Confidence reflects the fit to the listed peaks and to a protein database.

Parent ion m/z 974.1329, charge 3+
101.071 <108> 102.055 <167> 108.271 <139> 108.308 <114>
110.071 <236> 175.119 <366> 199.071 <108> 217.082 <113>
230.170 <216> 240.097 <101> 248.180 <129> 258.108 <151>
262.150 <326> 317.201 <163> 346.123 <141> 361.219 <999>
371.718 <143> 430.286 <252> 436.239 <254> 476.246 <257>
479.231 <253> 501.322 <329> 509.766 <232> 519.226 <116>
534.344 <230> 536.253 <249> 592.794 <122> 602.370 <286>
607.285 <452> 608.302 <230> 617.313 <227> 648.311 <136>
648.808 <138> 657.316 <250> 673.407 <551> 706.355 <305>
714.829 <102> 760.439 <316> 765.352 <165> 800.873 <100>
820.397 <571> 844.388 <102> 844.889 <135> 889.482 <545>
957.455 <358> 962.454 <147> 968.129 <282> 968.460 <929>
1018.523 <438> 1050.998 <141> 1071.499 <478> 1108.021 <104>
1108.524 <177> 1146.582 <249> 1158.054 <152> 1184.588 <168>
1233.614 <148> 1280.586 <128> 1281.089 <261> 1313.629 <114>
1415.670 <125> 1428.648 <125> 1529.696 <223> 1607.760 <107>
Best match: (tmt)-SIATASEQ(deam)QSSATDEINHNVMDVSR
Assignment confidence: 0.99
Modifications: a TMT 6/10/11-plex tag on the N-terminus and deamidation on Q8
Calculated monoisotopic mass: 2919.3719 Da
Matched intensity: 85%
Bonds covered: 24 of 24
Observed mass: 2919.377 Da
Order taken from the database: none
Peak identities: y1 175.119, y2 262.150, y3 361.219, y4 476.246, y5 607.285, y6 706.355, y7 820.397, y8 957.455, y8(2+) 479.231, y9 1071.499, y9(2+) 536.253, y10 1184.588, y10(2+) 592.794, y11 1313.629, y11(2+) 657.316, y12 1428.648, y12(2+) 714.829, y13 1529.696, y13(2+) 765.352, y14(2+) 800.873, y15(2+) 844.388, b1 317.201, b2 430.286, b3 501.322, b4 602.370, b5 673.407, b6 760.439, b7 889.482, b8 1018.523, b9 1146.582, b10 1233.614, b14 1607.760, b18(2+) 1050.998, b19(2+) 1108.021, b22(2+) 1280.586, y11-H2O(2+) 648.311, y11-NH3(2+) 648.808, parent-H2O(3+) 968.129, parent-NH3(3+) 968.460, internal-SE-H2O 199.071, internal-SE 217.082, internal-Q(deam)Q 258.108, internal-SEQ(deam) 346.123, immonium Q 101.071, immonium E 102.055, immonium H 110.071, intact tag 230.170, y15(2+)+i 844.889, b19(2+)+i 1108.524, b22(2+)+i 1281.089

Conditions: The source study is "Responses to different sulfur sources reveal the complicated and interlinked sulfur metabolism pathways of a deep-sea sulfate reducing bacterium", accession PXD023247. Sample organism: Oceanidesulfovibrio marinus. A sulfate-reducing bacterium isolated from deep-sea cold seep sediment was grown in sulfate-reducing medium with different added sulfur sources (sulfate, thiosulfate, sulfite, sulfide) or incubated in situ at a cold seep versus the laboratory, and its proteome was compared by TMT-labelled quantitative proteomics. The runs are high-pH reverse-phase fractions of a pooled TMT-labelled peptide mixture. Sample details: run type: fraction series; strain: CS1; material: cells. The proteins underwent trypsin digestion. MS2 spectra: HCD, acquired on Q Exactive Plus.